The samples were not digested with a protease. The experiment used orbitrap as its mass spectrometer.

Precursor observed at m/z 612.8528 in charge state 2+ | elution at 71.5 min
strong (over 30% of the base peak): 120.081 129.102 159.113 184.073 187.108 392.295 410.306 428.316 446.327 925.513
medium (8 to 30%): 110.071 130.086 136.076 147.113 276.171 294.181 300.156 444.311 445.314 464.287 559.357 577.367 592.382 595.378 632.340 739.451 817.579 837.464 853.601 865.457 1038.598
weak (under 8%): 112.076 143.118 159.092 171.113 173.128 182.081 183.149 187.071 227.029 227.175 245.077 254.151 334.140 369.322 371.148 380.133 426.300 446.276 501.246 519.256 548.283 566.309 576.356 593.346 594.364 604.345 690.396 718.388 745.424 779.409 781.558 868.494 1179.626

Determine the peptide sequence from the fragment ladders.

Neutral precursor mass: 1223.691 Da, from m/z 612.8528 at charge 2+.

y series | from C-terminus | start H2O + H+ (19.018):
y1 147.113: +128.095 = K
y2 294.181: +147.068 = F
y4 464.287: +170.106 = maybe A + V, or G + L/I; order not shown
y5 592.382: +128.095 = K
y6 739.451: +147.069 = F
y7 868.494: +129.043 = E
y8 925.513: +57.019 = G
y9 1038.598: +113.085 = L/I
From the end of the y ladder to the whole peptide (MH+): 186.10 = maybe S + V; order not shown

Sequence with mass gaps: {186.10}LGEFK{170.106}FK. Any L could be I.

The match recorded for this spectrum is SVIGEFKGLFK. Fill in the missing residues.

186.10 Da is SV, whose residues add up to 186.100.
170.106 Da is GL, whose residues add up to 170.106.
Calculated mass 1223.691 Da; observed 1223.691 Da.

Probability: 0.99
Annotated peaks: 147.113 is y1+, 294.181 is y2+, 464.287 is y4+, 592.382 is y5+, 739.451 is y6+, 868.494 is y7+, 925.513 is y8+, 1038.598 is y9+, 187.108 is b2+, 129.102 is y1-H2O+, 130.086 is y1-NH3+, 276.171 is y2-H2O+, 446.276 is y4-H2O+, 159.113 is a2+, 604.345 is p-NH3++, 300.156 is int(IGE), 334.140 is int(GEF), 120.081 is imm. F